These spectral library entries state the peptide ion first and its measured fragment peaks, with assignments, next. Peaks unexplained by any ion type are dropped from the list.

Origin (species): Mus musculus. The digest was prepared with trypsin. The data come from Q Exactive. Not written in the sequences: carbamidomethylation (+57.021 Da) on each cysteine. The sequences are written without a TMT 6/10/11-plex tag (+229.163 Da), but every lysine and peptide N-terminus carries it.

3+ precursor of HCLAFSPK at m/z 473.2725
110.072:67 imm H
120.081:827 imm F
133.043:197 imm C(cam)
157.097:62 int SP-28
185.092:29 int SP
191.118:61 int AF-28
207.113:85 int FS-28
217.097:36 int FS-18
219.111:30 int AF
230.170:408 tag ion
235.108:119 int FS
237.168:874 y2^2+
264.134:867 b2^2+
271.679:31 y3-18^2+
280.684:117 y3^2+
306.144:34 int AFS
320.676:999 b3^2+
339.235:75 a1
345.159:28 int CLA
356.194:715 b4^2+
367.229:442 b1
376.276:843 y1
429.728:27 b5^2+
464.239:57 b6-18^2+
499.265:68 a2
527.260:749 b2
542.351:68 y3-18
560.361:542 y3
612.348:88 a3
640.344:353 b3
683.389:65 a4
689.419:51 y4-18
707.429:346 y4
711.381:696 b4
778.467:124 y5
830.457:46 a5
858.451:87 b5
927.474:33 b6-18
Confidence: confident

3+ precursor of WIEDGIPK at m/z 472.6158
102.055:28 imm E
227.066:26 int ED-18
230.170:394 tag ion
237.168:883 y2^2+
245.076:51 int ED
376.276:535 y1
388.256:65 a1
416.250:194 b1
501.335:30 a2
529.335:262 b2
658.379:126 b3
773.404:315 b4
802.431:36 a5
830.426:999 b5
915.514:67 a6
943.514:55 b6
Confidence: confident

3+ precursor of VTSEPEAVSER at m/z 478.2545
102.056:106 imm E
158.093:49 y1-17
175.120:246 y1
199.108:134 int EP-28
227.103:169 int EP
230.171:197 tag ion
286.152:79 y2-18
298.140:56 int PEA
301.247:38 a1
329.240:80 b1
374.169:41 y3-17
385.197:61 y7-18^2+
391.195:181 y3
394.203:156 y7^2+
430.288:109 b2
490.264:207 y4
499.309:139 b3-18
517.315:368 b3
561.301:418 y5
618.367:149 a4
628.346:172 b4-18
646.358:999 b4
672.332:80 y6-18
690.343:227 y6
787.398:136 y7
872.458:45 b6
Confidence: confident

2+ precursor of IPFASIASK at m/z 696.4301
120.081:263 imm F
230.170:927 tag ion
315.259:505 a1
343.254:999 b1
376.275:604 y1
463.308:178 y2
525.313:63 y8^2+
534.344:194 y3
647.434:64 y4
658.406:56 b4
734.460:116 y5
805.502:87 y6
1049.618:950 y8
Confidence: fairly confident